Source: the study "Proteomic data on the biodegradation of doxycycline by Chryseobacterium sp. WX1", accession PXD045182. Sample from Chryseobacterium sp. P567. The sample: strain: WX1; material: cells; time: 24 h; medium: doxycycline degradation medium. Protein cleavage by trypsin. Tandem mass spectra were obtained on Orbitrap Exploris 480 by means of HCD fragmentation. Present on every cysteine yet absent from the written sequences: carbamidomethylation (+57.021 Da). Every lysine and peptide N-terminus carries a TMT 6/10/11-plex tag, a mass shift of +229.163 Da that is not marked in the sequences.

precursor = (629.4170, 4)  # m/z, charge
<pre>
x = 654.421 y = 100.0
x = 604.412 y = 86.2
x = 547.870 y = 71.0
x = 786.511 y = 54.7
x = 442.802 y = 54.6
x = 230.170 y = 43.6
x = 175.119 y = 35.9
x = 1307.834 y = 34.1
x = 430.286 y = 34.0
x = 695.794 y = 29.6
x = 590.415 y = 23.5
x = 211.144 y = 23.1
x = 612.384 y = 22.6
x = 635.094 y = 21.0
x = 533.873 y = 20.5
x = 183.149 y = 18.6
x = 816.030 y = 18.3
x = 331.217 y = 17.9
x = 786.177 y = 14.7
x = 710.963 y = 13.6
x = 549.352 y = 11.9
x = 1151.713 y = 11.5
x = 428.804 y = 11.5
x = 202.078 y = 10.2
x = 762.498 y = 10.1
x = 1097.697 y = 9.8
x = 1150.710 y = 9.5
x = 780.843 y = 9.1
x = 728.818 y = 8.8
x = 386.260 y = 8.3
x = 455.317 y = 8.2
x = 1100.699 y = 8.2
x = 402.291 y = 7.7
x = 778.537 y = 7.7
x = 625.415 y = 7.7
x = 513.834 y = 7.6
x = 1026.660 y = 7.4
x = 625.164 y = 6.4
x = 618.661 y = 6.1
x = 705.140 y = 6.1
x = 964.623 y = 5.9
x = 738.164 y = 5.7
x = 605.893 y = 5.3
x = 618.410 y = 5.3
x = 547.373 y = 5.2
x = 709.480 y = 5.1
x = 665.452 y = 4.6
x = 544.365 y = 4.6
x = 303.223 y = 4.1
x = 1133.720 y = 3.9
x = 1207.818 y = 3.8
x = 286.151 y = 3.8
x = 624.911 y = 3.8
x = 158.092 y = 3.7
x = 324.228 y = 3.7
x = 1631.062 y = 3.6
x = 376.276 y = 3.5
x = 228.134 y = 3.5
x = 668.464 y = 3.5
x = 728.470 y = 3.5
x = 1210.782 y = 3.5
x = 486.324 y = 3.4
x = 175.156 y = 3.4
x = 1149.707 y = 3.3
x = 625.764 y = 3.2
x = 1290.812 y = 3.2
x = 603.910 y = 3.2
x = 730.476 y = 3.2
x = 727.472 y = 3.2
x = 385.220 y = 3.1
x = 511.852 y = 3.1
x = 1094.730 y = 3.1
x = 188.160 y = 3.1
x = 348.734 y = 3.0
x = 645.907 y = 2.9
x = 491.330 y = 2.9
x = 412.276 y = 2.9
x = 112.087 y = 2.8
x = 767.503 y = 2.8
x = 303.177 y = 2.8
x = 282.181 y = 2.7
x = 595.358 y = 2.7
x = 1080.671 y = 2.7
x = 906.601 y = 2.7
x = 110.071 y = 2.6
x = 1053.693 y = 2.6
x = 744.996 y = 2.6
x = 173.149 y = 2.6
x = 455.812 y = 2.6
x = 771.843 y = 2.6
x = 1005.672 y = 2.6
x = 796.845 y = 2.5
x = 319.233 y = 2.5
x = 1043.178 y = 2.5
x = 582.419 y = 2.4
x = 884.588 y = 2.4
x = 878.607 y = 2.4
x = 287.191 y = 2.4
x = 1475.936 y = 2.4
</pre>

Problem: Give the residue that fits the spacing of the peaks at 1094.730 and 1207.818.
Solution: For a gap of 113.088, the match is leucine or isoleucine (L/I), with residue mass 113.084.

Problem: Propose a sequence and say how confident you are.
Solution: TVPKPLIPIAGKPIVQR (99%)

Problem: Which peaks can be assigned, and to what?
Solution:
ion	m/z
imm R-17	112.087
y1-17	158.092
y1	175.119
internal PL-28	183.149
internal PL	211.144
internal VQ	228.134
whole tag	230.170
internal PIA	282.181
y2-17	286.151
y2	303.177
a1	303.223
internal PLI	324.228
b1	331.217
y3-17	385.220
a2	402.291
b2-18	412.276
b2	430.286
b4^2+	442.802
internal PK	455.317
internal AGK	486.324
b5^2+	491.330
y7^2+	513.834
b6^2+	547.870
y8^2+	549.352
y5-17	595.358
b7^2+	604.412
y9^2+	605.893
y5	612.384
parent-18^4+	624.911
parent-17^4+	625.164
parent-17^4+ 13C	625.415
b12^3+	635.094
y10-17^2+	645.907
y10^2+	654.421
internal PKPL	665.452
y15^3+	695.794
b14^3+	705.140
b9^2+	709.480
y11^2+	710.963
y16^3+	728.818
b15^3+	738.164
b10^2+	744.996
y12^2+	767.503
internal PKPLI	778.537
b16^3+	780.843
y13^2+	816.030
b4	884.588
b5-17	964.623
y7	1026.660
y15^2+	1043.178
y8-17	1080.671
b6	1094.730
y8	1097.697
b7	1207.818
y9	1210.782
y10-17	1290.812
y10	1307.834
y13	1631.062

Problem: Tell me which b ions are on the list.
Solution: b1, b2, b4, b5, b6, b7, b9, b10, b12, b14, b15 and b16.

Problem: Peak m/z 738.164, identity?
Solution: For m/z 738.164, the assignment is b15^3+: the first 15 residues (TVPKPLIPIAGKPIV), charge 3+.